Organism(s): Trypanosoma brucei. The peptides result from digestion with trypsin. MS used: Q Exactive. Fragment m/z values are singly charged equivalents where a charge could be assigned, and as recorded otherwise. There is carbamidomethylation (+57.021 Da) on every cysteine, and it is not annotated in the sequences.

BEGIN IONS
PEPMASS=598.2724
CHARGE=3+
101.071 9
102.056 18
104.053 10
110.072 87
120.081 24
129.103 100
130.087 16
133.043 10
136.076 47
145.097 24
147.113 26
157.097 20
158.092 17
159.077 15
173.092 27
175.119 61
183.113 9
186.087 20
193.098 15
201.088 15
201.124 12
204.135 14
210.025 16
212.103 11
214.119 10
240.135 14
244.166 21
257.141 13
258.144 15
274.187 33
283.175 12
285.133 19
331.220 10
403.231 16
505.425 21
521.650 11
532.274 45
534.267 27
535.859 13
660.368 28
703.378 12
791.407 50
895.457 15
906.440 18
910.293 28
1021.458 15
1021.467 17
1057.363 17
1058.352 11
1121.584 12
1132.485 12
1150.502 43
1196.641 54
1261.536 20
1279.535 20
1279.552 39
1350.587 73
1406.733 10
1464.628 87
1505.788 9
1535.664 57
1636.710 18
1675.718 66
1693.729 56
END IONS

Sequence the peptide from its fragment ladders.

Since the precursor at m/z 598.2724 has charge 3+, its neutral mass is 1791.795 Da.

y series, reading in from the C-terminus, initial value water plus a proton (19.018):
y1 175.119: +156.101 = R
y2 274.187: +99.068 = V
y3 403.231: +129.044 = E
y4 532.274: +129.043 = E
y5 660.368: +128.094 = K
y6 791.407: +131.039 = M
y7 906.440: +115.033 = D
y8 1021.458: +115.018 = D
y9 1150.502: +129.044 = E
y10 1279.552: +129.050 = E
y11 1350.587: +71.035 = A
y12 1464.628: +114.041 = N
y13 1535.664: +71.036 = A
y14 1636.710: +101.046 = T
y15 1693.729: +57.019 = G
Taking the last y ion from MH+ leaves 99.07 = V

b series (read from the N-terminus; start 1.007, a proton):
b? 157.097: +156.090 = a gap that could be R, or G + V
b? 258.144: +101.047 = T
b? 1261.536: +1003.392 = residues left unassigned

Peptide match VGTANAEEDDMKEEVR; calc. mass 1791.795 Da.

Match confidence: confident, 99%
Peak annotations: y1 (175.119); y2 (274.187); y3 (403.231); y4 (532.274); y5 (660.368); y6 (791.407); y7 (906.440); y8 (1021.458); y9 (1150.502); y10 (1279.552); y11 (1350.587); y12 (1464.628); y13 (1535.664); y14 (1636.710); y15 (1693.729); b2 (157.097); b3 (258.144); b12 (1261.536); y1-NH3 (158.092); y9-H2O (1132.485); y15-H2O (1675.718); b3-H2O (240.135); a2 (129.103); int TA-CO (145.097); int GT (159.077); int TA (173.092); int AN (186.087); int AE (201.088); immonium E (102.056); immonium M (104.053)